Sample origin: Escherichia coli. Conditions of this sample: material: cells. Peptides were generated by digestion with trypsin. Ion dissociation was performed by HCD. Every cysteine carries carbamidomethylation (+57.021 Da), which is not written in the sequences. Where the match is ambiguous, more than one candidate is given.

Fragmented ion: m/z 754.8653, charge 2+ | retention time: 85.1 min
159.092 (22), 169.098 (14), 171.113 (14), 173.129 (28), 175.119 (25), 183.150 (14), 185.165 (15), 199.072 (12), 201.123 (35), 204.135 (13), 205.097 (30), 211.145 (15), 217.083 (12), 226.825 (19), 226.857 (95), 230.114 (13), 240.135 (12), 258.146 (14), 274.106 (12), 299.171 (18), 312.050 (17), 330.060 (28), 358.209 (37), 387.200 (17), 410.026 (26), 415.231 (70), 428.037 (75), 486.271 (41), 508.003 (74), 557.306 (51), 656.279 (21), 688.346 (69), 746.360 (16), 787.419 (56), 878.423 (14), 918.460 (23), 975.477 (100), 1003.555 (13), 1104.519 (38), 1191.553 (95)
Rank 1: FGISEGMVMAAGPGGK (99%)
Calculated mass: 1507.7163 Da | Error: -0.2 ppm | Explained intensity: 60% | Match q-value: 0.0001 | Protein match: Methionine--tRNA ligase (metG, Q8X7E7) | Location: 644-659 | Observed mass: 1507.716 Da | Residues whose order the peaks leave open: F1-G2, P13-G14, G15-K16
What each peak is: 975.48 -> y11, 1191.55 -> y13, 415.23 -> y5, 688.35 -> y8, 787.42 -> y9, 557.31 -> y7, 486.27 -> y6, 1104.52 -> y12, 358.21 -> y4, 201.12 -> IS internal, 205.10 -> b2, 173.13 -> IS-CO internal, 918.46 -> y10, 387.20 -> b4-H2O, 746.36 -> parent-NH3^2, 258.15 -> GIS internal, 171.11 -> GI internal, 204.14 -> y2, 274.11 -> SEG internal, 217.08 -> SE internal, 240.14 -> GIS-H2O internal, 199.07 -> SE-H2O internal